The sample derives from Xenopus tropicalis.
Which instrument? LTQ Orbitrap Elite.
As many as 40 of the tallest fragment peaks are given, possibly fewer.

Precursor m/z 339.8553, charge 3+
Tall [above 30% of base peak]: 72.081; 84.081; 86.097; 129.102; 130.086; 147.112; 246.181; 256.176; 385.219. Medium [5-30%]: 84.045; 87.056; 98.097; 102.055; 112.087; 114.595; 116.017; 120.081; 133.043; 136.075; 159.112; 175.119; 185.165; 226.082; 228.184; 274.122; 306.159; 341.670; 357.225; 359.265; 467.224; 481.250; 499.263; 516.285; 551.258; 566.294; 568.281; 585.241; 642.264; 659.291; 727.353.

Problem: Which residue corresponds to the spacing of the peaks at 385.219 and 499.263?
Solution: A gap of 114.044 fits asparagine (N), residue mass 114.043.

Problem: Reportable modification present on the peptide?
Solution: Yes, carbamidomethylation on C5.

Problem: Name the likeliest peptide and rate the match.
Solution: RVENC[Carbamidomethyl]LVK
Posterior probability: 99%

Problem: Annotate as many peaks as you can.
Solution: 86.10 is L/I immonium, 147.11 is y1, 84.08 is K-NH3 immonium, 129.10 is y1-H2O, 72.08 is V immonium, 130.09 is y1-NH3, 246.18 is y2, 385.22 is b3, 256.18 is b2, 499.26 is b4, 133.04 is C(cam) immonium, 87.06 is N immonium, 84.05 is E-H2O immonium, 102.06 is E immonium, 120.08 is b2-NH3^2, 228.18 is a2, 359.27 is y3, 659.29 is b5, 642.26 is b5-NH3, 112.09 is R-NH3 immonium, 357.23 is a3, 274.12 is int(C[Carbamidomethyl]L), 481.25 is b4-H2O

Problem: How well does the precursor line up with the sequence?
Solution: The error is +0.4 ppm relative to the theoretical m/z of 339.8552.